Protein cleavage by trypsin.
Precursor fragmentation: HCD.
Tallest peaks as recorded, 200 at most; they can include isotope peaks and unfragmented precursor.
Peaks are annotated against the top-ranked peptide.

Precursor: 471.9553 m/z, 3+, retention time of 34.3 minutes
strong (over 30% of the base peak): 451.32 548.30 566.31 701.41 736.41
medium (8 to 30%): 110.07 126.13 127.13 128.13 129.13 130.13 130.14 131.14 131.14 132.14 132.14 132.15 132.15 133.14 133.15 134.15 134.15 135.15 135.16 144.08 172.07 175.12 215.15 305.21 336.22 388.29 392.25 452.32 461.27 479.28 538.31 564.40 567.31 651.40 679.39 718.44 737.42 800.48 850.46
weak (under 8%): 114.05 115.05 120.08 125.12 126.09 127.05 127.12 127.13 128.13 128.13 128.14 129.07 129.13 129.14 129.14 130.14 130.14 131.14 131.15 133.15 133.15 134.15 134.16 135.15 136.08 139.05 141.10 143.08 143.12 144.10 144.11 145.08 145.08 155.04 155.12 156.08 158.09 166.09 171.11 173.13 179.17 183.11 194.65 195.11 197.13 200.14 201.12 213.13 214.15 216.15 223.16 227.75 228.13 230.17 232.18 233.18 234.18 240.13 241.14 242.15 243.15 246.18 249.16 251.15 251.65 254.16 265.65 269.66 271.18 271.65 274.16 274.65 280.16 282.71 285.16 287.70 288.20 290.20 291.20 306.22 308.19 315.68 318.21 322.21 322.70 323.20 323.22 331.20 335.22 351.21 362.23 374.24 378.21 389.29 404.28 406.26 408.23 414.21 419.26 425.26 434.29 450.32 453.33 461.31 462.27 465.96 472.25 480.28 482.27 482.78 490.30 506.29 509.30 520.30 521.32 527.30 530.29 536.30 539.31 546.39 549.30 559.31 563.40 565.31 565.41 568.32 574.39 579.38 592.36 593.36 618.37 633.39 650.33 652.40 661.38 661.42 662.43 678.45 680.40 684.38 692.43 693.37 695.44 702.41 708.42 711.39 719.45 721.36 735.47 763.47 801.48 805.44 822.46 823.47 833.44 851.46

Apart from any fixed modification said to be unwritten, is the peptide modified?
Yes. To be listed: a TMTpro tag on the N-terminus and a TMTpro tag on K8.

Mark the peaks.
451.32	y1 +K(tmtpro)
564.40	y2 +L
282.71	y2++
678.45	y3 +N
735.47	y4 +G
392.25	b1 +(tmtpro)-S
479.28	b2 +S
566.31	b3 +S
679.39	b4 +L
736.41	b5 +G
850.46	b6 +N
434.29	y1-NH3
546.39	y2-H2O
661.42	y3-NH3
718.44	y4-NH3
461.27	b2-H2O
548.30	b3-H2O
661.38	b4-H2O
833.44	b6-NH3
651.40	a4
708.42	a5
822.46	a6
143.12	LG-CO internal
144.08	GN-CO internal
171.11	LG internal
172.07	GN internal
173.13	SL-CO internal
183.11	SL-H2O internal
200.14	NL-CO internal
201.12	SL internal
228.13	NL internal
285.16	LGN internal
305.21	tag ion
126.13	reporter
127.12	reporter
127.13	reporter
127.13	reporter
128.13	reporter
128.13	reporter
128.13	reporter
128.14	reporter
129.13	reporter
129.13	reporter
129.14	reporter
129.14	reporter
130.13	reporter
130.14	reporter
130.14	reporter
130.14	reporter
131.14	reporter
131.14	reporter
131.14	reporter
131.15	reporter
132.14	reporter
132.14	reporter
132.15	reporter
132.15	reporter
133.14	reporter
133.15	reporter
133.15	reporter
133.15	reporter
134.15	reporter
134.15	reporter
134.15	reporter
134.16	reporter
135.15	reporter
135.15	reporter
135.16	reporter
306.22	tag ion isotope
452.32	y1 isotope
453.33	y1 2nd isotope
462.27	b2-H2O isotope
480.28	b2 isotope
549.30	b3-H2O isotope
565.41	y2 isotope
567.31	b3 isotope
568.32	b3 2nd isotope
652.40	a4 isotope
680.40	b4 isotope
719.45	y4-NH3 isotope
737.42	b5 isotope
823.47	a6 isotope
851.46	b6 isotope

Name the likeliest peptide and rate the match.
  (tmtpro)-SSSLGNLK(tmtpro) (confidence 0.99)